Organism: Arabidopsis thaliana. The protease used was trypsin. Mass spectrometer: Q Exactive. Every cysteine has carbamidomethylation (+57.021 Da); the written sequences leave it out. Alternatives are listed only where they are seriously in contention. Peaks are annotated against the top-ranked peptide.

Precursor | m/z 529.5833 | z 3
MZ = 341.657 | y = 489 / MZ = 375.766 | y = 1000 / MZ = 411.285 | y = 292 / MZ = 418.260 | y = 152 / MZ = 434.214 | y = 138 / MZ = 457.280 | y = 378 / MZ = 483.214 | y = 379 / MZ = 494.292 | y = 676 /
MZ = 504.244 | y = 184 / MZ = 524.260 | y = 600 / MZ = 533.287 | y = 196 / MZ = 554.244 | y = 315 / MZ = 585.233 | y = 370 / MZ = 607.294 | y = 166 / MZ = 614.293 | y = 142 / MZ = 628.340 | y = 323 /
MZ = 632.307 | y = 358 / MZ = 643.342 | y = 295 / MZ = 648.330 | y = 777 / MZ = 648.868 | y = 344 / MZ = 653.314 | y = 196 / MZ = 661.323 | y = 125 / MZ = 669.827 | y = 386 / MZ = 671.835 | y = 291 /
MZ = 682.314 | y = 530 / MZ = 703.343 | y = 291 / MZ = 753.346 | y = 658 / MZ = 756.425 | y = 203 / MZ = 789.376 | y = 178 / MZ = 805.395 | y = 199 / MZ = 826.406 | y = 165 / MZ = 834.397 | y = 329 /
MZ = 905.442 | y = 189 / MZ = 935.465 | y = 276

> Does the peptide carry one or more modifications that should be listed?
Yes. Present: cyclisation to pyroglutamate on the N-terminus.

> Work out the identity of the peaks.
418.260 y4, 533.287 y5 +D, 648.330 y6 +D, 834.397 y7 +W, 905.442 y8 +A, 669.827 y12^2, 483.214 b4, 554.244 b5 +A, 682.314 b6 +Q, 341.657 b6^2, 753.346 b7 +A, 585.233 b10^2 +WDD, 661.323 y12-17^2, 434.214 int. PHAQ

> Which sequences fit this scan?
{"[-17.0265]-QHPHAQAWDDALSK": "very strong, 99%"}

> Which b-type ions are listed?
b4, b5, b6, b7 and b10.

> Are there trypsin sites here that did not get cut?
Count: 0.